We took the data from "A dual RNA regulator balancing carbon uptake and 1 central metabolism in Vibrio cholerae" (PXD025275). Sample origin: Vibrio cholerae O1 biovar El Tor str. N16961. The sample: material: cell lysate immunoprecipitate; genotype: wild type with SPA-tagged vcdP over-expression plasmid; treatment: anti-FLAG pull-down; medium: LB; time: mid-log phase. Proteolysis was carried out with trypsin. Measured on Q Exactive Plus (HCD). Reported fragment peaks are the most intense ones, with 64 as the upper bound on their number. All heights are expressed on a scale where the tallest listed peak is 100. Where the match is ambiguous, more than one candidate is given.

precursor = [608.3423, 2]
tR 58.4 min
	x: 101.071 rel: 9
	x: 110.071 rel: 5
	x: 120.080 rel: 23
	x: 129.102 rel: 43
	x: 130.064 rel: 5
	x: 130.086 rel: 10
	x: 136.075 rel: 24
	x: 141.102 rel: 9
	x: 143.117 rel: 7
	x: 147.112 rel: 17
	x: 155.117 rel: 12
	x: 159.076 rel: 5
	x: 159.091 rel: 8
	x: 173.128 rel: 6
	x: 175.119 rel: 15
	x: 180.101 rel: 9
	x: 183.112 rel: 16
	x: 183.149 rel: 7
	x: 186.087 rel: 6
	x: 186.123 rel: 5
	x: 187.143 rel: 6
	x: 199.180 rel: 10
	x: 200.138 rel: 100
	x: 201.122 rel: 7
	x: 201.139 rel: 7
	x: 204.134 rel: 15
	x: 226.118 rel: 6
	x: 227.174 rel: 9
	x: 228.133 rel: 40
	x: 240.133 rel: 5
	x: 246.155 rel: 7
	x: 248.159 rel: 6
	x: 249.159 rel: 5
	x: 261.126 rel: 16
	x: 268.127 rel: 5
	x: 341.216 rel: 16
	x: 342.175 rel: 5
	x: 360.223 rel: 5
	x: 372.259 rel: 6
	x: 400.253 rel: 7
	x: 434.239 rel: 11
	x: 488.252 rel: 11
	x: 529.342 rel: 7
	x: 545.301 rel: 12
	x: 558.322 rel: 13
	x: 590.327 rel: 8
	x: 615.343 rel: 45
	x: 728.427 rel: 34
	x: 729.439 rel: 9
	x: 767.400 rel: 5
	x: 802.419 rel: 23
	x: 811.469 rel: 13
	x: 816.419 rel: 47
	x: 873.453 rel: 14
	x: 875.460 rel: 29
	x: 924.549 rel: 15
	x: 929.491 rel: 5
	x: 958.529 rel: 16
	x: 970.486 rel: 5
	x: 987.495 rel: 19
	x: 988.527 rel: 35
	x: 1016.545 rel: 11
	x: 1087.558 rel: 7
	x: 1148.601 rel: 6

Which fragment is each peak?
y1 +K (147.112), y2 +T (248.159), y3 +W (434.239), y5 +GV (590.327), y7 +PE (816.419), y8 +I (929.491), y9 +S (1016.545), y10 +A (1087.558), b2 +KA (200.138), b4 +SI (400.253), b5^2 +P (249.159), y1-18 (129.102), y1-17 (130.086), b2-17 (183.112), a4 (372.259), imm. W (159.091)

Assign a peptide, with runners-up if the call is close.
KASIPEGVWTK
Probability correct: 99%
Probably mixed in: NILM(ox)IGPTGVGK/2 at m/z 608.34, with y2 (204.134), b2 (228.133), b3 (341.216), y4 (360.223), b4 (488.252), y6 (558.322), y7 (615.343), y8 (728.427), y9 (875.460)